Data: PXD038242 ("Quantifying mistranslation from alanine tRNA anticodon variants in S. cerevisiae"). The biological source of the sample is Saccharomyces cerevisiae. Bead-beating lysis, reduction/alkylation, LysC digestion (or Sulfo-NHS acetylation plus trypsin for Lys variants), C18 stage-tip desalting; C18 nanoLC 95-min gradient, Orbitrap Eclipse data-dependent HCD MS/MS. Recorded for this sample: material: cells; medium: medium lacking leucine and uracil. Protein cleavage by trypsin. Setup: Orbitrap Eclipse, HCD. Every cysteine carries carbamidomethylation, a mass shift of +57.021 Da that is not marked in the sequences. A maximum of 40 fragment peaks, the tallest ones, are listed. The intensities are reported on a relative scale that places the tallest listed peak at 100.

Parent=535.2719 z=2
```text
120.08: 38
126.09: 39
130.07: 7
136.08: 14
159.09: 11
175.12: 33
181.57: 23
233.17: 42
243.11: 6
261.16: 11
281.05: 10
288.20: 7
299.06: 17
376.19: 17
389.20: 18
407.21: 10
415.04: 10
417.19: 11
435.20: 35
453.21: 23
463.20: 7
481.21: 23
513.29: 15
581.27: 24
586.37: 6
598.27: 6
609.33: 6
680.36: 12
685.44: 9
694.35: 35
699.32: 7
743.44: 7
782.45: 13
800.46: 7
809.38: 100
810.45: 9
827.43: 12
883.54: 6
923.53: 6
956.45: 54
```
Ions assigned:
  120.08 immonium F
  136.08 immonium Y
  175.12 y1
  233.17 a2
  261.16 b2
  376.19 b3
  435.20 y3-H2O
  453.21 y3
  581.27 y4
  694.35 y5
  809.38 y6
  956.45 y7
Ranked matches:
1. IFDIQYDR: firm, 99%
Formula: C49H72N12O15
Cleavages seen: 6 of 7
Neutral mass: 1068.529 Da
Residues the ladder does not order: Y6-D7